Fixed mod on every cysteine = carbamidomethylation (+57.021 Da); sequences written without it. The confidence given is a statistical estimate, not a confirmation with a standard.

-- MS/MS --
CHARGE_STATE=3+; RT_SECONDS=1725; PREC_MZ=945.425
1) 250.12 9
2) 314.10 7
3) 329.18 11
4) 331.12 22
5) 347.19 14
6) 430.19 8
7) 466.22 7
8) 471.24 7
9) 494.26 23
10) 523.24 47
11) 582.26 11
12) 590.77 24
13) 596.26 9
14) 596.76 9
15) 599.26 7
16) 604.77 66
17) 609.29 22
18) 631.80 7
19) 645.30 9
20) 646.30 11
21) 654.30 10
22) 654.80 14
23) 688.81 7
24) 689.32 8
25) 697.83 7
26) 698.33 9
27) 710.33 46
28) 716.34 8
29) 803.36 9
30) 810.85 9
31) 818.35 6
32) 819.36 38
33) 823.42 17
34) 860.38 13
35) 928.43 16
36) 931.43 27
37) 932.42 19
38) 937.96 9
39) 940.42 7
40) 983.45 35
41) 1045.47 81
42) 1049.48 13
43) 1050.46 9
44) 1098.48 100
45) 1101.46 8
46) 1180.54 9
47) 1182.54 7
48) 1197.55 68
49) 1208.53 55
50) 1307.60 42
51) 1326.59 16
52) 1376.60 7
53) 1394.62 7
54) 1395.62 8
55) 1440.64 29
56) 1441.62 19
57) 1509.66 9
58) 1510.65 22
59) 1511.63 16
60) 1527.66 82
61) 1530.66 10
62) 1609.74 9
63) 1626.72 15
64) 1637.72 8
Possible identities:
  LYGHSSASGANYVSNEVDCLTDFEAK	firm
PTMs: only the fixed ones | Molecular formula: C121H180N32O45S | Monoisotopic mass: 2833.2501 Da | Cleavages seen: 19 of 25 | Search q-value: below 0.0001 | Protein: 2-oxoisovalerate dehydrogenase subunit alpha (MXAN_4564, Q1D3P1) | Protein positions: 261-286 | Observed mass: 2833.253 Da
Interpreted peaks:
- y9, 1098.48
- y13, 1527.66
- b11, 1045.47
- y10, 1197.55
- b12^2, 604.77
- b12, 1208.53
- b11^2, 523.24
- y6, 710.33
- b13, 1307.60
- b16^2, 819.36
- y8, 983.45
- y12, 1440.64
- b10, 931.43
- y10-NH3^2, 590.77
- y4, 494.26
- y13-NH3, 1510.65
- y5, 609.29
- internal SNE, 331.12
- y7, 823.42
- y11, 1326.59
- y14, 1626.72
- y11-H2O^2, 654.80
- y3, 347.19
- b9, 860.38
- y3-H2O, 329.18
- b13^2, 654.30
- b12-NH3^2 iso1, 596.76
- b7-H2O, 698.33
- y10-NH3, 1180.54
- b12-NH3^2, 596.26
- b6, 645.30
- b8, 803.36
- y13-H2O, 1509.66
- b16-NH3^2, 810.85
- b7, 716.34
- b14-NH3^2, 689.32
- internal VSNE, 430.19
- b16, 1637.72
- b14, 1394.62
- b14-H2O^2, 688.81
- b4, 471.24
- b14-H2O, 1376.60
- b10^2, 466.22
- b14^2, 697.83

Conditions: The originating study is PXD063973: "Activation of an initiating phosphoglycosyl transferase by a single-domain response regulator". The sample was obtained from Myxococcus xanthus DK 1622. Sample conditions: strain: DK1622 background; material: cells. Digestion of the proteins employed trypsin. Instrument and fragmentation method: Orbitrap Exploris 480, HCD.